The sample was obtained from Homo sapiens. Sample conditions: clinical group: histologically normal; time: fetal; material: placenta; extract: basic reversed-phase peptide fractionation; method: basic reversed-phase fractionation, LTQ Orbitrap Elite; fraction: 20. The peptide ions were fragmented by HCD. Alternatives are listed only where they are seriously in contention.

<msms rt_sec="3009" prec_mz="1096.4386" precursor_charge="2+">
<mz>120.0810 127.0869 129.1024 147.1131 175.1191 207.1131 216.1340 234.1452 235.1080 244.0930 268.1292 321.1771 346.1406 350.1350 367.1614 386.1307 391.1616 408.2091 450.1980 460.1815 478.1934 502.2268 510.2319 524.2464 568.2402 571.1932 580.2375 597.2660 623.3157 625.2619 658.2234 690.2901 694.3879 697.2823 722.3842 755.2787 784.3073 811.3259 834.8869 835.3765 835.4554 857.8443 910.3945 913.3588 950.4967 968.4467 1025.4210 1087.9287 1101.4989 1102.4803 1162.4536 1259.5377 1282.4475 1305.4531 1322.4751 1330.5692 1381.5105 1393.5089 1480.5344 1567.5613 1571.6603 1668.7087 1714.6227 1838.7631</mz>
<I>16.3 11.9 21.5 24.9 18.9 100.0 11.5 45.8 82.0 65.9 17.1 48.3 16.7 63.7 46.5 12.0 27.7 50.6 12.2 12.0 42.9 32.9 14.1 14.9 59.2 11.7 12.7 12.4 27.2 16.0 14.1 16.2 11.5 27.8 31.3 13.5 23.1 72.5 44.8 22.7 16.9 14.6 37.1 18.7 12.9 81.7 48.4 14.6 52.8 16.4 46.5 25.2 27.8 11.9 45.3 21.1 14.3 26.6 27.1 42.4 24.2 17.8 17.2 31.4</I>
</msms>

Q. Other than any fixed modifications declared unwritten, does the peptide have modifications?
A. Yes. Modification(s): carbamidomethylation on C9 and carbamidomethylation on C15.

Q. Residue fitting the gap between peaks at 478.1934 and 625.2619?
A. They sit 147.0685 apart, and that matches phenylalanine (F) (residue mass 147.0684).

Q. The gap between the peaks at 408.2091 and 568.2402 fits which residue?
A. Observed 160.0311, residue mass 160.0306, matched to cysteine (C) with carbamidomethylation.

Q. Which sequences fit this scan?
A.
#1 SFDQFSSAC(cam)HDVNEC(cam)SSSK	99%

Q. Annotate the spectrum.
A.
120.0810	immonium F
129.1024	y1-H2O
147.1131	y1
207.1131	a2
216.1340	y2-H2O
234.1452	y2
235.1080	b2
244.0930	DQ internal
321.1771	y3
350.1350	b3
391.1616	FDQ internal
408.2091	y4
450.1980	a4
460.1815	b4-H2O
478.1934	b4
568.2402	y5
597.2660	a5
625.2619	b5
697.2823	y6
784.3073	y14 2+
811.3259	y7
857.8443	y15 2+
910.3945	y8
913.3588	y16-NH3 2+
1025.4210	y9
1087.9287	p-NH3 2+

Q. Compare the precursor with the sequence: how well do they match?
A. Theory gives m/z 1096.4364; the error is then +2.0 ppm.

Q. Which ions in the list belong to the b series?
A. b2, b3, b4 and b5.

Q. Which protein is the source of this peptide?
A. Fibrillin-2 (FBN2, P35556), residues 2685 to 2703.